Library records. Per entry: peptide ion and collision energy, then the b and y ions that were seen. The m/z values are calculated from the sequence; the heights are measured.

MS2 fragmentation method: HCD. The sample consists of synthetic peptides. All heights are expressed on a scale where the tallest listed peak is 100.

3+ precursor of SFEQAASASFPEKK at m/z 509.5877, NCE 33
{501.303, 100} y4
{893.473, 47} y8
{235.108, 44} b2
{735.404, 42} y6
{275.208, 35} y2
{1035.547, 30} y10
{806.441, 30} y7
{964.510, 29} y9
{648.372, 23} y5
{518.277, 15} y10^2
{447.240, 14} y8^2
{646.828, 14} y12^2
{482.759, 12} y9^2
{147.113, 11} y1
{364.150, 8} b3
{563.246, 7} b5
{251.155, 7} y4^2
{582.306, 7} y11^2
{403.724, 6} y7^2
{492.209, 4} b4
{634.283, 4} b6
{368.205, 4} y6^2
{404.250, 3} y3
{324.689, 3} y5^2
{720.362, 3} y13^2
{721.315, 2} b7
{792.352, 1} b8

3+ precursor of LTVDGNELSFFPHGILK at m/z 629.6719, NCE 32
{664.414, 100} y6
{1045.583, 69} y9
{187.144, 65} y3^2
{215.139, 51} b2
{811.482, 34} y7
{958.551, 30} y8
{1158.667, 24} y10
{430.302, 23} y4
{787.404, 17} y14^2
{147.113, 15} y1
{567.361, 15} y5
{260.197, 15} y2
{332.711, 9} y6^2
{729.891, 8} y13^2
{836.938, 8} y15^2
{729.341, 7} b7
{1287.710, 6} y11
{406.245, 5} y7^2
{523.295, 5} y9^2
{429.234, 4} b4
{887.462, 4} y16^2
{600.299, 4} b6
{579.837, 3} y10^2
{373.281, 3} y3
{284.184, 3} y5^2
{1573.801, 3} y14
{701.380, 2} y12^2
{479.779, 2} y8^2
{644.358, 2} y11^2
{1401.753, 2} y12
{1458.774, 2} y13
{929.457, 1} b9
{842.425, 1} b8

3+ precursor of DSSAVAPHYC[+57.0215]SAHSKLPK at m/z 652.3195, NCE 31
{712.859, 100} y12^2
{748.377, 62} y13^2
{797.912, 47} y14^2
{244.166, 46} y2
{876.946, 35} y16^2
{664.332, 31} y11^2
{833.430, 30} y15^2
{361.135, 21} b4
{203.066, 19} b2
{357.250, 9} y3
{290.098, 9} b3
{460.204, 9} b5
{1190.599, 9} y10
{1027.535, 6} y9
{572.377, 5} y5
{595.803, 4} y10^2
{709.436, 3} y6
{147.113, 3} y1
{1424.710, 3} y12
{531.241, 3} b6
{867.505, 2} y8
{799.854, 2} b15^2
{355.221, 2} y6^2
{856.396, 1} b16^2
{1327.658, 1} y11
{485.345, 1} y4
{514.271, 1} y9^2
{780.473, 1} y7
{920.462, 1} y17^2

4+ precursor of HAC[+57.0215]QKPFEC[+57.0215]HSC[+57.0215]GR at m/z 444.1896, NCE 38
{479.203, 100} y4
{209.101, 93} b5^3
{209.103, 93} b2
{776.293, 49} y6
{616.262, 49} y5
{905.335, 41} y7
{392.171, 34} y3
{526.705, 31} y8^2
{575.232, 25} y9^2
{369.134, 24} b3
{1052.404, 24} y8
{388.650, 24} y6^2
{497.193, 17} b4
{232.140, 17} y2
{175.119, 16} y1
{308.635, 15} y5^2
{453.171, 10} y7^2
{625.287, 6} b5
{1149.456, 6} y9
{361.674, 4} b6^2
{249.100, 3} b4^2
{435.208, 2} b7^2
{383.824, 2} y9^3

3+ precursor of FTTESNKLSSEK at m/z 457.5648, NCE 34
{561.786, 100} y10^2
{450.219, 63} y4
{612.309, 63} y11^2
{892.473, 60} y8
{563.304, 50} y5
{147.113, 46} y1
{446.740, 35} y8^2
{511.262, 30} y9^2
{249.123, 30} b2
{1021.516, 25} y9
{363.187, 22} y3
{805.441, 17} y7
{691.398, 17} y6
{276.155, 12} y2
{403.224, 5} y7^2
{346.203, 2} y6^2

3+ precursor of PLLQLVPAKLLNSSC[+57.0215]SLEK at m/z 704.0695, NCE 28
{893.990, 100} y16^2
{324.228, 82} b3
{773.419, 80} y14^2
{950.532, 72} y17^2
{211.144, 69} b2
{565.371, 45} b5
{924.409, 43} y8
{1037.493, 36} y9
{147.113, 33} y1
{664.439, 31} b6
{810.366, 28} y7
{452.287, 20} b4
{593.900, 19} b11^2
{723.334, 15} y6
{276.155, 12} y2

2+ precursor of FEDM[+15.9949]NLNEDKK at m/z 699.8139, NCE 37
{275.208, 100} y2
{633.320, 77} y5
{277.118, 58} b2
{392.145, 57} b3
{860.447, 55} y7
{147.113, 46} y1
{746.404, 42} y6
{390.235, 38} y3
{1122.510, 33} y9
{519.277, 27} y4
{561.758, 16} y9^2
{1007.483, 13} y8
{504.245, 9} y8^2
{539.181, 9} b4
{766.308, 8} b6
{1251.552, 8} y10
{626.280, 4} y10^2
{653.224, 3} b5

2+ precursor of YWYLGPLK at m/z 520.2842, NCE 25
{690.419, 100} y6
{350.150, 39} b2
{876.498, 19} y7
{527.355, 16} y5
{414.271, 15} y4
{513.213, 7} b3
{357.250, 2} y3
{438.753, 2} y7^2
{147.113, 2} y1
{626.297, 1} b4
{893.456, 1} b7
{683.319, 1} b5
{260.197, 1} y2
{345.713, 1} y6^2

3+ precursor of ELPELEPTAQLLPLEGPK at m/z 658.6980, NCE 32
{640.366, 100} y6
{753.451, 46} y7
{469.229, 27} b4
{866.535, 20} y8
{340.187, 17} b3
{147.113, 15} y1
{243.134, 14} b2
{301.187, 14} y3
{320.687, 13} y6^2
{244.166, 12} y2
{430.230, 9} y4
{711.356, 4} b6
{1108.552, 4} b10
{632.369, 4} y12^2
{994.593, 4} y9
{543.314, 3} y5

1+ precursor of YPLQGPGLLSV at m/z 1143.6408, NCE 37
{261.123, 100} b2
{502.266, 39} b4
{374.207, 38} b3
{585.361, 31} y6
{205.118, 18} y2
{559.287, 16} b5
{642.382, 12} y7
{318.202, 8} y3
{713.362, 7} b7
{826.446, 4} b8
{939.530, 3} b9

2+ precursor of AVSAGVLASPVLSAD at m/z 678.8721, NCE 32
{205.082, 100} y2
{386.203, 72} b5
{485.272, 66} b6
{171.113, 62} b2
{601.319, 59} y6
{292.114, 51} y3
{134.045, 46} y1
{598.356, 39} b7
{756.425, 38} b9
{405.198, 37} y4
{669.393, 37} b8
{952.546, 30} b11
{688.351, 26} y7
{258.145, 25} b3
{329.182, 14} b4
{853.478, 7} b10
{872.472, 7} y9
{504.266, 3} y5
{759.388, 3} y8

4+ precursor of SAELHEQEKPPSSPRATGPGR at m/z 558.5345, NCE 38
{590.315, 100} y12^2
{541.789, 51} y11^2
{610.978, 21} y17^3
{393.879, 20} y12^3
{159.076, 16} b2
{558.299, 12} y6
{847.434, 10} y16^2
{654.363, 10} y13^2
{288.119, 8} b3
{493.262, 8} y10^2
{782.913, 8} y15^2
{361.528, 7} y11^3
{718.884, 6} y14^2
{667.305, 6} b6
{691.687, 5} y19^3
{795.363, 5} b7
{175.119, 5} y1
{924.406, 4} b8
{538.262, 4} b5
{715.366, 3} y20^3
{406.230, 3} y8^2
{648.673, 3} y18^3
{487.262, 3} y5
{386.215, 2} y4
{1052.501, 2} b9

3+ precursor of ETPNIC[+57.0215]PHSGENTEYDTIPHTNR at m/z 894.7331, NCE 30
{624.321, 100} y5
{312.664, 27} y5^2
{838.453, 11} y7
{953.480, 11} y8
{984.446, 11} y17^2
{1116.543, 10} y9
{390.210, 7} y3
{1226.551, 7} y21^2
{935.919, 6} y16^2
{668.783, 6} b12^2
{737.405, 6} y6
{527.268, 6} y4
{231.098, 6} b2
{1064.461, 5} y18^2
{264.138, 5} y4^2
{812.361, 3} b7
{175.119, 3} y1
{1245.586, 3} y10
{558.775, 2} y9^2
{289.162, 2} y2
{1336.559, 2} b12
{1121.003, 2} y19^2
{419.730, 2} y7^2
{555.277, 2} b5
{1733.773, 2} y15
{1346.634, 1} y11
{1178.025, 1} y20^2
{369.206, 1} y6^2
{1646.740, 1} y14
{1460.676, 1} y12
{823.874, 1} y14^2
{867.390, 1} y15^2
{623.297, 1} y10^2
{442.193, 1} b4
{1222.516, 1} b11
{673.820, 1} y11^2
{477.244, 1} y8^2
{1566.649, 1} b14
{715.308, 1} b6
{949.420, 1} b8
{475.213, 1} b8^2

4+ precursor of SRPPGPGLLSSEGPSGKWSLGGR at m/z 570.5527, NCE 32
{702.847, 100} y14^2
{551.294, 64} y11^2
{762.426, 53} b8
{659.331, 49} y13^2
{649.342, 40} b7
{381.716, 38} b8^2
{759.389, 37} y15^2
{522.783, 25} y10^2
{675.357, 24} y6
{495.267, 21} b5
{615.815, 20} y12^2
{438.259, 18} b9^2
{325.174, 18} b7^2
{175.119, 17} y1
{489.278, 16} y5
{289.162, 11} y3
{875.510, 10} b9
{1044.558, 8} y10
{844.442, 7} y17^2
{244.140, 6} b2
{1101.580, 6} y11
{860.474, 6} y8
{402.246, 5} y4
{474.257, 5} y9^2
{481.775, 5} b10^2
{232.140, 4} y2